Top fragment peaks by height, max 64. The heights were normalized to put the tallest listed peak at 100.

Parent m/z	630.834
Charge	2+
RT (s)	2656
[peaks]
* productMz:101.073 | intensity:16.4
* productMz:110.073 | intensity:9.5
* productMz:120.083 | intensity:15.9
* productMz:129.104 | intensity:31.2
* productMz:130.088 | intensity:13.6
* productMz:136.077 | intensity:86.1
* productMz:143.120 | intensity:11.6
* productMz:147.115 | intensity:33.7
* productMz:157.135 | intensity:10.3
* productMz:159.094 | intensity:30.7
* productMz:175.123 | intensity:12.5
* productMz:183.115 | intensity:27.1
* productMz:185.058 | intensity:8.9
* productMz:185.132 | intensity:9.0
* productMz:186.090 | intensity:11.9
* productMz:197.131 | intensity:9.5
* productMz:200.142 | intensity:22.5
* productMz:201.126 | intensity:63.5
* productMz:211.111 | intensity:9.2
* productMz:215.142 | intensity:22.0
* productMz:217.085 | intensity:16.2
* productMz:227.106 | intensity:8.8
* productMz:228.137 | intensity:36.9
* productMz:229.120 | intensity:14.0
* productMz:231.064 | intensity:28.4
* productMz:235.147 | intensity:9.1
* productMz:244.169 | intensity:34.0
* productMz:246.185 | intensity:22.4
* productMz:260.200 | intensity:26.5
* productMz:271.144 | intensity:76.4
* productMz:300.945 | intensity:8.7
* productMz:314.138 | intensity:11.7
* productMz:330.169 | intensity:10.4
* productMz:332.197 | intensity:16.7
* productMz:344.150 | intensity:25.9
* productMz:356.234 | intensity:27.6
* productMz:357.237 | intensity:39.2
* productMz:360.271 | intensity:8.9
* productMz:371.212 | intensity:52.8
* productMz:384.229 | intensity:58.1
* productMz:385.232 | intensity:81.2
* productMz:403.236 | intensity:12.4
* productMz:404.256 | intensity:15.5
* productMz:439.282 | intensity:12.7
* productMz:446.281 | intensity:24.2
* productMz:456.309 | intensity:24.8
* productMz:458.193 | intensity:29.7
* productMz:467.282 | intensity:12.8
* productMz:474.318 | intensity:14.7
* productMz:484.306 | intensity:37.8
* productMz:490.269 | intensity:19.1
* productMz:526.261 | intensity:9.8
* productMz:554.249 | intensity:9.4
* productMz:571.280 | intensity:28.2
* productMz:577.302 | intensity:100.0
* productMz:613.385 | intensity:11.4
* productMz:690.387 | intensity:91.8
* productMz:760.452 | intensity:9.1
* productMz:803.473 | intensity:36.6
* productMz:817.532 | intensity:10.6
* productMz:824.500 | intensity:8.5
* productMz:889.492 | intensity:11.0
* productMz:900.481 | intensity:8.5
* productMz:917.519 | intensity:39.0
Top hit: DDLNLISSAGQK (prob. 0.99)
Modified residues: none
Chemical formula: C52H89N15O21
Calculated mass: 1259.6357 Da
Explained intensity: 32%
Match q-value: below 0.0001
Precursor neutral mass: 1259.653 Da
Order taken from the database: G10-Q11
Identified fragments:
| m/z | ion |
|---|---|
| 101.073 | Q immonium |
| 129.104 | y(1)-H2O |
| 130.088 | y(1)-NH3 |
| 147.115 | y(1) |
| 231.064 | b(2) |
| 332.197 | y(3) |
| 344.150 | b(3) |
| 403.236 | y(4) |
| 458.193 | b(4) |
| 490.269 | y(5) |
| 554.249 | b(5)-NH3 |
| 571.280 | b(5) |
| 577.302 | y(6) |
| 690.387 | y(7) |
| 803.473 | y(8) |
| 917.519 | y(9) |

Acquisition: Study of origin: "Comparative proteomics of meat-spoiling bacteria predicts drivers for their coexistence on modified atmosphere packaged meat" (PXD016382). Digestion of the proteins employed trypsin. Fragmentation: HCD; instrument: Q Exactive HF-X.